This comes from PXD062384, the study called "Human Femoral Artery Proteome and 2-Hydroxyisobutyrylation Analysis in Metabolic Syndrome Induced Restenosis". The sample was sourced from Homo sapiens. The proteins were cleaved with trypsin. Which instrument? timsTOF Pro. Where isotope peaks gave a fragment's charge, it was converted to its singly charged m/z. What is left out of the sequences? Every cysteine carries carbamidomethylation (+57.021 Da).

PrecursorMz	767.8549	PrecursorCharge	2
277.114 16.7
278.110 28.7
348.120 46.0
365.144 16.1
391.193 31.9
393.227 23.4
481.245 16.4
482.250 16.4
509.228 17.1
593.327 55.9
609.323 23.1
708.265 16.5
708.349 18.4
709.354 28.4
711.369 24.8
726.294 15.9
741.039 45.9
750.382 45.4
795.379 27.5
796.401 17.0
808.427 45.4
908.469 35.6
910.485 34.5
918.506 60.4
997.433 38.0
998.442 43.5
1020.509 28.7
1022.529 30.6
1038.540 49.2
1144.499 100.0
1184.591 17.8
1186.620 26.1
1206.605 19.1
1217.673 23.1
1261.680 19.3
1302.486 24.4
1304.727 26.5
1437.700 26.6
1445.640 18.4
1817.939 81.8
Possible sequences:
#1 YNIFSDSWEAFR	secure
PTMs: none
Chemical formula: C72H95N17O21
Error: +4.2 ppm
Explained intensity: 24%
Protein match: Kelch-like protein 42 (KLHL42, Q9P2K6)
Residues: 472-483
Protein's organism: Homo sapiens
Observed mass: 1533.695 Da
Labelled peaks: b2 = 278.110, b3 = 391.193, y3 = 393.227, y5 = 708.349, y6 = 795.379, y8 = 997.433, y8 M+1 = 998.442, y9 = 1144.499